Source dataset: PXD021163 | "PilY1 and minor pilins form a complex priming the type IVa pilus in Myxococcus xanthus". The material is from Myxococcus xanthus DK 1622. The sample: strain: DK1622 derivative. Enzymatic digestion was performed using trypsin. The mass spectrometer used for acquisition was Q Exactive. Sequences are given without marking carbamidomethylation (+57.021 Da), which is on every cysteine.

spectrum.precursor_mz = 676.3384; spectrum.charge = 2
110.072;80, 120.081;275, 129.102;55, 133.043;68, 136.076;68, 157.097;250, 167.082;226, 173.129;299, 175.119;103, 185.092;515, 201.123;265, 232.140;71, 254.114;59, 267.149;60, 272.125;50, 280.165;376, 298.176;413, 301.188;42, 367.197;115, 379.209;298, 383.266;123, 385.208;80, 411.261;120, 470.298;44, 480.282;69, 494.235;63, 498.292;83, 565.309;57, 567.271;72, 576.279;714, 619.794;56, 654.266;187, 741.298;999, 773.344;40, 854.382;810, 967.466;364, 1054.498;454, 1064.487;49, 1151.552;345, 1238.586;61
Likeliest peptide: ISPSLLSCDFGR (99%)
Monoisotopic mass: 1350.6602 Da; Precursor error: +1.5 ppm; Intensity explained: 93%; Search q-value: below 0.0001; Species: Myxococcus xanthus
Peaks accounted for: 175.119 (y1), 232.140 (y2), 379.209 (y3), 494.235 (y4), 654.266 (y5), 741.298 (y6), 854.382 (y7), 967.466 (y8), 1054.498 (y9), 1151.552 (y10), 576.279 (y10^2+), 1238.586 (y11), 619.794 (y11^2+), 201.123 (b2), 298.176 (b3), 385.208 (b4), 498.292 (b5), 567.271 (y10-H2O^2+), 280.165 (b3-H2O), 367.197 (b4-H2O), 480.282 (b5-H2O), 173.129 (a2), 470.298 (a5), 157.097 (int. SP-CO), 167.082 (int. SP-H2O), 185.092 (int. SP), 254.114 (int. SPS-H2O), 272.125 (int. SPS), 411.261 (int. PSLL), 120.081 (immonium F), 133.043 (immonium C(cam))